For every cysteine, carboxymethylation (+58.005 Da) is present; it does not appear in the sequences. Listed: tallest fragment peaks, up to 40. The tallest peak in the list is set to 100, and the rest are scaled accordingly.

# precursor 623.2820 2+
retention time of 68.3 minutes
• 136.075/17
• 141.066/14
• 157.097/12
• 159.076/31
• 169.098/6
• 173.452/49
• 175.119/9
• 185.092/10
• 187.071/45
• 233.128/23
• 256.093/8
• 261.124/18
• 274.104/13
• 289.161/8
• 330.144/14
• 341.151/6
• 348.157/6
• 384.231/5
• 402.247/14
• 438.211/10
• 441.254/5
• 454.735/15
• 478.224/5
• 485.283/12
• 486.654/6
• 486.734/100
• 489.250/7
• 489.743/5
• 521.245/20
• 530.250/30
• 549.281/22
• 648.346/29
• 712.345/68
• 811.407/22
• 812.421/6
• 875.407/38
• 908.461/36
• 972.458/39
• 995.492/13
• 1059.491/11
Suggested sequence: GESPYYM[Oxidation]LNR
Confidence: 0.99
Error: -0.1 ppm
Backbone bonds with an ion: 8 of 9
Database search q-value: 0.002
Measured neutral mass: 1244.549 Da
Order not shown by the fragments: G1-E2
Assigned peaks: {"Y immonium": 136.075, "int. SP-CO": 157.097, "a2": 159.076, "y1": 175.119, "int. SP": 185.092, "b2": 187.071, "int. PY-CO": 233.128, "b3-H2O": 256.093, "int. PY": 261.124, "b3": 274.104, "y2": 289.161, "int. SPY-H2O": 330.144, "int. SPY": 348.157, "y3": 402.247, "y6++": 438.211, "y7-CH4SO++": 454.735, "y7-NH3++": 478.224, "y4-CH4SO": 485.283, "y7++": 486.734, "y8-H2O++": 521.245, "y8++": 530.250, "y4": 549.281, "y5-CH4SO": 648.346, "y5": 712.345, "y6-CH4SO": 811.407, "y6": 875.407, "y7-CH4SO": 908.461, "y7": 972.458, "y8-CH4SO": 995.492, "y8": 1059.491}

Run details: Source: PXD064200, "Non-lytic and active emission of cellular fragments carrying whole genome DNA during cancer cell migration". The specimen is from Mus musculus. Proteolysis was carried out with trypsin. Note that the instrument was Orbitrap Fusion.